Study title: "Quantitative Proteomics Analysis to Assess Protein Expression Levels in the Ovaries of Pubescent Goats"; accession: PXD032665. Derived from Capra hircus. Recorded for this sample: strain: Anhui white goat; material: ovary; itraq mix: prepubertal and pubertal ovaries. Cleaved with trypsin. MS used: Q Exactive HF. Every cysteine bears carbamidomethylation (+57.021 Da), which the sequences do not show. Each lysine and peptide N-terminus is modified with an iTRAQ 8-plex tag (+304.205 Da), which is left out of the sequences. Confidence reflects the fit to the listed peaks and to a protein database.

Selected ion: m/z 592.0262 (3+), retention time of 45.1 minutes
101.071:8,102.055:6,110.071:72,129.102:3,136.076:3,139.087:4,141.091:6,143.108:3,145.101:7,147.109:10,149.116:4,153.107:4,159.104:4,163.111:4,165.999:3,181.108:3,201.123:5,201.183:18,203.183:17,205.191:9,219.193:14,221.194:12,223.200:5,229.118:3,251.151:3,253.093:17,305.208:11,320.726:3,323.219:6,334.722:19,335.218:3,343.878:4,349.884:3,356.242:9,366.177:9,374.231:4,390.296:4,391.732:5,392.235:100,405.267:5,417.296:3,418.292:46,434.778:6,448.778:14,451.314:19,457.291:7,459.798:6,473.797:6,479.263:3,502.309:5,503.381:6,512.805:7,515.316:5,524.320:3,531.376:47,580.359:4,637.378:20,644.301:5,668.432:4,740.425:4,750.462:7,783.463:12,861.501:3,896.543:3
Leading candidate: LLHDLQIGEK (very high)
Modified residues: only the fixed ones
Chemical formula: C66[13C]14H136N20[15N]2O22
Calculated monoisotopic mass: 1773.0610 Da
Precursor mass error: -2.4 ppm
Backbone bonds with an ion: 9 of 9
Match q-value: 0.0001
From protein: RRM domain-containing protein (A0A8C2R220)
Position in protein: 146-155
Order not shown by the fragments: none
Matched peaks:
- 451.314: y1
- 580.359: y2
- 637.378: y3
- 750.462: y4
- 418.292: b1
- 531.376: b2
- 668.432: b3
- 334.722: b3^2
- 783.463: b4
- 392.235: b4^2
- 896.543: b5
- 448.778: b5^2
- 512.805: b6^2
- 861.501: y5-NH3
- 390.296: a1
- 503.381: a2
- 201.123: int(DL-CO)
- 229.118: int(DL)
- 251.151: int(LH)
- 253.093: int(HD)
- 366.177: int(LHD)
- 101.071: Q immonium
- 102.055: E immonium
- 110.071: H immonium
- 305.208: cleaved tag